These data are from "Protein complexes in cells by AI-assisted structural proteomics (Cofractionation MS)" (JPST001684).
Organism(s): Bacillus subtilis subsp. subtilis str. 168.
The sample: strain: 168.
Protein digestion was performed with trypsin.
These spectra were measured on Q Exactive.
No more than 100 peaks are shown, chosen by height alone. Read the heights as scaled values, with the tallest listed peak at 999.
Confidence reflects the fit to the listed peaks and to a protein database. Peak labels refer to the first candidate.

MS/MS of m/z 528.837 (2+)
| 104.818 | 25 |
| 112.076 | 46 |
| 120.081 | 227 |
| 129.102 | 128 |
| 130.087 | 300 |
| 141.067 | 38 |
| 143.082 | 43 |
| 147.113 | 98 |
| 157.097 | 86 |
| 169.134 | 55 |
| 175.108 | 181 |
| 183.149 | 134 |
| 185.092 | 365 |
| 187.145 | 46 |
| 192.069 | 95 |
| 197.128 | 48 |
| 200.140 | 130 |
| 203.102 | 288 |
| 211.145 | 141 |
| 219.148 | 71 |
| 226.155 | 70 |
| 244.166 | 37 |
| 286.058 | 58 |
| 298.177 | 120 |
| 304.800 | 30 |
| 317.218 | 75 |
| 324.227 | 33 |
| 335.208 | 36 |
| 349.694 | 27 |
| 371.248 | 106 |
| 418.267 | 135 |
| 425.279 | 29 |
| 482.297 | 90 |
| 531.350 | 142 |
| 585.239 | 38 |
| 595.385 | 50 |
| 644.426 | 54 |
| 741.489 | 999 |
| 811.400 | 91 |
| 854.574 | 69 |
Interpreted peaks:
147.11 y(1) +K
317.22 y(3) +GI
418.27 y(4) +T
531.35 y(5) +L
644.43 y(6) +I
741.49 y(7) +P
371.25 y(7)++
854.57 y(8) +I
203.10 b(2) +TT
129.10 y(1)-H2O
130.09 y(1)-NH3
185.09 b(2)-H2O
298.18 b(3)-H2O
175.11 a(2)
183.15 internal IP-CO
211.15 internal IP
324.23 internal IPI
425.28 internal TIPI
482.30 internal PILTG
595.39 internal PILTGI
Assignment: TTIPILTGIK
Probability correct: 0.99
Other contenders: none found
Elemental formula: C49H89N11O14 | Share of listed intensity explained: 73% | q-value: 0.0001 | Measured neutral mass: 1055.659 Da